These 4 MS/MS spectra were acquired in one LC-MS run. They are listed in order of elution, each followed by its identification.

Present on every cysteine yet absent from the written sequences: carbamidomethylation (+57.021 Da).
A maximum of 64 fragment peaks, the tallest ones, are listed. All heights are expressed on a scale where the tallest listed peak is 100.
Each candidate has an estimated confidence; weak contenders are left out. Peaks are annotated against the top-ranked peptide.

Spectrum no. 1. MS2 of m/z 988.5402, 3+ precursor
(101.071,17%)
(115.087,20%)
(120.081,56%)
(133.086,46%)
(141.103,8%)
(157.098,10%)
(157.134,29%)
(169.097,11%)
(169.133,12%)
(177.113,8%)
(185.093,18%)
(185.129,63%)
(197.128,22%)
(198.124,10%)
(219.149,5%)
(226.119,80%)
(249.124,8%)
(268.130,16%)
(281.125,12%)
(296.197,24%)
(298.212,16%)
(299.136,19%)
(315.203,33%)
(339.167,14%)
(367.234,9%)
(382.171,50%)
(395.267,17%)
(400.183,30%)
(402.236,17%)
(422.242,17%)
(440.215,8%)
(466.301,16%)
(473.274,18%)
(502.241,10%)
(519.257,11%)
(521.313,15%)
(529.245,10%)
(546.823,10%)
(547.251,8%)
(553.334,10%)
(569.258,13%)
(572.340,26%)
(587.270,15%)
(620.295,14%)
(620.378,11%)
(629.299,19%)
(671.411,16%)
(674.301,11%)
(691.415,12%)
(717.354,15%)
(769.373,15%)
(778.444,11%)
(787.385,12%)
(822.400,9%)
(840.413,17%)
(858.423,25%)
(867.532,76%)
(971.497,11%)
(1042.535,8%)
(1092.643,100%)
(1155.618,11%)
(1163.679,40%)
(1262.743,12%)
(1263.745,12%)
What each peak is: immonium Q 101.071, immonium F 120.081, int AP-CO 141.103, int PS-CO 157.098, a2 157.134, int AP 169.097, int PV-CO 169.133, int PS 185.093, b2 185.129, int PV 197.128, int PQ-CO 198.124, int PQ 226.119, int TF 249.124, int PSN-H2O 281.125, int PVV 296.197, b3 298.212, int PSN 299.136, y3 315.203, b4 395.267, int PSNT 400.183, y4 402.236, int PQPV 422.242, int PVVVA 466.301, y5 473.274, int PQPVV 521.313, y11 2+ 546.823, int PSNTF 547.251, int PVVVAS 553.334, y6 572.340, int PSTATE 587.270, int PQPVVV 620.378, y7 671.411, y9 867.532, b10 971.497, y11 1092.643, b12 1155.618, y12 1163.679, y13 1262.743, y13 13C 1263.745
Possible identities: {"ALLPSTATESLAPSNTFVAPQPVVVASPAK": 0.90}

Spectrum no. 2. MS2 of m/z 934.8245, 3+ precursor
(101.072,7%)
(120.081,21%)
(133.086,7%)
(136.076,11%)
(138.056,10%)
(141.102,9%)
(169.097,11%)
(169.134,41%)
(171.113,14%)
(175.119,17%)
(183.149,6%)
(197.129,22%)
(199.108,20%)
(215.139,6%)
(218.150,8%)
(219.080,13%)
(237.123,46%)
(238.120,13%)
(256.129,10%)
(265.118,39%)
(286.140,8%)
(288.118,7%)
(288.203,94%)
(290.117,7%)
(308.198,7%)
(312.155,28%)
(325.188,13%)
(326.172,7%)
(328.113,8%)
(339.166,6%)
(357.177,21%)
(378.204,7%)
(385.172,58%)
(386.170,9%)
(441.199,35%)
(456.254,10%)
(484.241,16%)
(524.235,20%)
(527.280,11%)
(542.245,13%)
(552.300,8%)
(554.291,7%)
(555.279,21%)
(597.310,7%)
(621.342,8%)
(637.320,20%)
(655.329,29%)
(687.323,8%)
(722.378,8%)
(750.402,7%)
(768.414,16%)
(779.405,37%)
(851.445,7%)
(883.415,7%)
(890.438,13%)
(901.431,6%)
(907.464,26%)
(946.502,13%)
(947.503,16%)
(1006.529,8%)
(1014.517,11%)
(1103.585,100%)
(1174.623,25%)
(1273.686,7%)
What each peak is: immonium Q 101.072, immonium F 120.081, immonium Y 136.076, int AP-CO 141.102, int AP 169.097, int PV-CO 169.134, int VA 171.113, y1 175.119, int PV 197.129, int PT 199.108, int TL 215.139, a2 237.123, int PTG-H2O 238.120, int PTG 256.129, b2 265.118, int GEV 286.140, int TGE 288.118, y2 288.203, int PVD 312.155, int PVQ 325.188, int GEVA 357.177, b3 378.204, int PTGE 385.172, int PVDE 441.199, int PTGEV 484.241, int PVDET 542.245, y10 2+ 552.300, int PVQGTA 554.291, int PTGEVA 555.279, y5 621.342, int PVDETL 655.329, y6 722.378, y7 779.405, y8-NH3 890.438, b8-H2O 901.431, y8 907.464, y9 1006.529, b9-H2O 1014.517, y10 1103.585, y11 1174.623, y12 1273.686
Possible identities: {"TYLPVDETLIPTGEVAPVQGTAFDLR": 0.90}

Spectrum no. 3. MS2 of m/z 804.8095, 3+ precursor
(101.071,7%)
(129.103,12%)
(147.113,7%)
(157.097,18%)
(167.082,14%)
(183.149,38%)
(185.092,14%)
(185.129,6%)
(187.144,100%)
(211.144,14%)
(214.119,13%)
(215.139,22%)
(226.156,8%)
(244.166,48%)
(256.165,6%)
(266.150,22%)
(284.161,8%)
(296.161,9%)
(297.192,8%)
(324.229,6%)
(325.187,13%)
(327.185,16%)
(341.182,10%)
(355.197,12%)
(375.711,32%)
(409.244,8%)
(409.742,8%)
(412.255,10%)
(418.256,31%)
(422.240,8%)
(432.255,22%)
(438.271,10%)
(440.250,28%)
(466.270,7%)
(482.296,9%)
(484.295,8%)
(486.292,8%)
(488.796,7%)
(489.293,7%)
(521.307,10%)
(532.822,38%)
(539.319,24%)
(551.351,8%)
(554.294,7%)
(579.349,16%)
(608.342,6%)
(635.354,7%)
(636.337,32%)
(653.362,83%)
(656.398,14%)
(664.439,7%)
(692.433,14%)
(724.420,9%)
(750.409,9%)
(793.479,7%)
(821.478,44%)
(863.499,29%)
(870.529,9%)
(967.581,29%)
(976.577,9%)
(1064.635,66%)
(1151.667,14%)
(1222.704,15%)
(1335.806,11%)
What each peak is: y1-H2O 129.103, y1 147.113, a2 187.144, b2 215.139, y2-H2O 226.156, y2 244.166, int VGV 256.165, int PSV-H2O 266.150, int PSV 284.161, int PPT 296.161, int PIL 324.229, int NPI 325.187, int PSVG 341.182, y3-H2O 355.197, int PPTL 409.244, int NPIL 438.271, int PSVGV 440.250, int PILAS 482.296, y9 2+ 484.295, y4 486.292, y10 2+ 532.822, int PSVGVV 539.319, int PILASP 579.349, y6 656.398, y16-H2O 2+ 821.478, y8 870.529, y9 967.581, y10 1064.635, y11 1151.667, y12 1222.704
Possible identities: {"TIPSVGVVNPILASPPTLGLLEPK": 0.90}

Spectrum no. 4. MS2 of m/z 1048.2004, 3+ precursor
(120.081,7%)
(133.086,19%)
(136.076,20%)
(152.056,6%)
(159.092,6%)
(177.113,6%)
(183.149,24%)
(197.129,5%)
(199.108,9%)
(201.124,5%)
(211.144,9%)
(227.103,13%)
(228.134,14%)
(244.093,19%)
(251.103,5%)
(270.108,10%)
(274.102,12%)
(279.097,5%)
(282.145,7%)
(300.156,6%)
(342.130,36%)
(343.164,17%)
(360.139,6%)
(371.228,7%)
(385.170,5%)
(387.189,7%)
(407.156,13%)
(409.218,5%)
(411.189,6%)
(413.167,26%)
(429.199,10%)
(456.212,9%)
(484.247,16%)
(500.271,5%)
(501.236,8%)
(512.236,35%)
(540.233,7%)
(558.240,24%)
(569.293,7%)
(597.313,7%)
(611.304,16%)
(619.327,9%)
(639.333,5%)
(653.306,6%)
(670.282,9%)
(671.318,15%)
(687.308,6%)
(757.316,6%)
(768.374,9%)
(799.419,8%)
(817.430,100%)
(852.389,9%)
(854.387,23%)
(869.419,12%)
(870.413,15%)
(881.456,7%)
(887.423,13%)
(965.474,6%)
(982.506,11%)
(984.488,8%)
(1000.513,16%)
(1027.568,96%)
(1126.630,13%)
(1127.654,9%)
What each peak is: immonium Y 136.076, immonium W 159.092, int LP-CO 183.149, int VP 197.129, int PT 199.108, int SL 201.124, int LP 211.144, int PE 227.103, int LN 228.134, int QD 244.093, int DY-CO 251.103, b3 274.102, int DY 279.097, int GEL-H2O 282.145, int GEL 300.156, int PED 342.130, int TEE 360.139, y3-H2O 371.228, b4 387.189, int QDY 407.156, y7 2+ 409.218, int PEDA 413.167, int PTTE 429.199, y4-H2O 500.271, b5 501.236, int PEDAV 512.236, int PTTEE 558.240, int PEDAVV 611.304, y5 619.327, int PIPTTE 639.333, b6-NH3 670.282, b6 687.308, b7-NH3 757.316, y7-H2O 799.419, y7 817.430, b8-H2O 869.419, b8 887.423, b9-H2O 982.506, b9 1000.513, y9 1027.568, y10 1126.630
Possible identities: {"SGELNWSLLPEDAVVQDYVPIPTTEELK": 0.90}

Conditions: The origin of the sample is Homo sapiens. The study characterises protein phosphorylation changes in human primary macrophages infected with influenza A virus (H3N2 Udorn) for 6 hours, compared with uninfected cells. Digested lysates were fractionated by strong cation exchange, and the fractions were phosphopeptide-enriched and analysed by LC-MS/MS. The sample: material: primary macrophages; treatment: influenza A virus infection (H3N2 Udorn); time: 6 h; extract: phosphopeptide enrichment (iron affinity); method: Q Exactive positive DDA top10 HCD, 110 min gradient. Frag. method: HCD.